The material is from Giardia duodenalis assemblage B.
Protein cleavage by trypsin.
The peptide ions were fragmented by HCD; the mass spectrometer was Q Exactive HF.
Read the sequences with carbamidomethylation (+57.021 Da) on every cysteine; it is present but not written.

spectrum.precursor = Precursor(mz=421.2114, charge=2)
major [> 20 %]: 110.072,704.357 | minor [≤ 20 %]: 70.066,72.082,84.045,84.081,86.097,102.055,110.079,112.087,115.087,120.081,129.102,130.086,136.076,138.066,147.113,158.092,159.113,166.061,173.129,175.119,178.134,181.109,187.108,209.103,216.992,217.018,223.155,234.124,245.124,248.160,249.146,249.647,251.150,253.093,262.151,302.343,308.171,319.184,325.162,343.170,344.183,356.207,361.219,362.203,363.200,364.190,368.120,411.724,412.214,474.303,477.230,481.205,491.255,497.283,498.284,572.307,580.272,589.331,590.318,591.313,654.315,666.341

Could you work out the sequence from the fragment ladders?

Given a precursor m/z of 421.2114 and a charge of 2+, the neutral mass equals 840.408 Da.

Take water plus a proton (19.018) as the start and read the y series from the C-terminus:
y1 175.119: +156.101 = R
y2 262.151: +87.032 = S
y3 361.219: +99.068 = V
y4 474.303: +113.084 = L/I
y5 589.331: +115.028 = D
y6 704.357: +115.026 = D
Subtracting the last y ion from MH+: 137.06 = H

b ladder, starting at 1.007 for a proton, read from the N-terminus:
b2 253.093: +252.086 = possibly D + H (order not shown)
b3 368.120: +115.027 = D
b4 481.205: +113.085 = L/I
b5 580.272: +99.067 = V
Whole peptide (MH+, less water) minus the last b ion: 243.13 = possibly D + K, or R + S (order not shown)

Matched to HDDLVSR, 840.409 Da calc. Note that the steps do not separate L from I.

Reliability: confident
Explained peaks: imm. V = 72.082; imm. L/I = 86.097; imm. H = 110.072; imm. R-NH3 = 112.087; y1-NH3 = 158.092; int(VS-CO) = 159.113; y1 = 175.119; int(VS) = 187.108; y2-NH3 = 245.124; b2 = 253.093; y2 = 262.151; y3 = 361.219; b3 = 368.120; y4 = 474.303; b4 = 481.205; y5-NH3 = 572.307; b5 = 580.272; y5 = 589.331; y6 = 704.357